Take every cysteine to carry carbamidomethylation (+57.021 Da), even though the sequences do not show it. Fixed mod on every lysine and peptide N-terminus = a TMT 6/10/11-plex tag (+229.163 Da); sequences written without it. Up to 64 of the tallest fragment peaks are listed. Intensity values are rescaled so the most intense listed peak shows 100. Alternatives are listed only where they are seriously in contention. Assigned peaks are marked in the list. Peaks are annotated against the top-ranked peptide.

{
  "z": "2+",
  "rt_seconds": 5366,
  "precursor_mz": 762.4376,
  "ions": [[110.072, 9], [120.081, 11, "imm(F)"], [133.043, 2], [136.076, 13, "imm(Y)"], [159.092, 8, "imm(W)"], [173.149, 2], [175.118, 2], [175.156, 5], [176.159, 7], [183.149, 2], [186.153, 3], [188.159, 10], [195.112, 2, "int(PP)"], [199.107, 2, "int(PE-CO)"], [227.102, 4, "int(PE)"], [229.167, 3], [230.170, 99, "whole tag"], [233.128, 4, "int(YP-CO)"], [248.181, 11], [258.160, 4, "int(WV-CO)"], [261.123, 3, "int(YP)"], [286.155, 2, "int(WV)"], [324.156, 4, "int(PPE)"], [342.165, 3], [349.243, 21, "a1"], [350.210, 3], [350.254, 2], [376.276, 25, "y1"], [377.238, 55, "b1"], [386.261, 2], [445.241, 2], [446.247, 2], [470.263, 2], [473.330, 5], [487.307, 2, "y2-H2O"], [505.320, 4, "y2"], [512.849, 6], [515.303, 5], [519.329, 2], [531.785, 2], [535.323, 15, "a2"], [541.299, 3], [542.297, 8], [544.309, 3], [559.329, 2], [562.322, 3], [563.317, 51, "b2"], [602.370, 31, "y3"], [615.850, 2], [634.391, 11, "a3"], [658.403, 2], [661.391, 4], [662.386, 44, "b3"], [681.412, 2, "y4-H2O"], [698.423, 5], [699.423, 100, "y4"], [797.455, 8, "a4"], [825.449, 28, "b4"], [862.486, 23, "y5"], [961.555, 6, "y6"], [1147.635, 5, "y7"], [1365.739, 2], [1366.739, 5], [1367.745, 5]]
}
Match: FWVYPPEK
Assignment confidence: 99%
Next best: none
Explained intensity: 81%
Cleavages seen: 7 of 7
Protein match: Hemopexin (HPX, Q3SZV7)
Species: Bos taurus

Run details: The sample under study is from Bos taurus. The sample: material: serum. Protein cleavage by trypsin. Recorded on Q Exactive.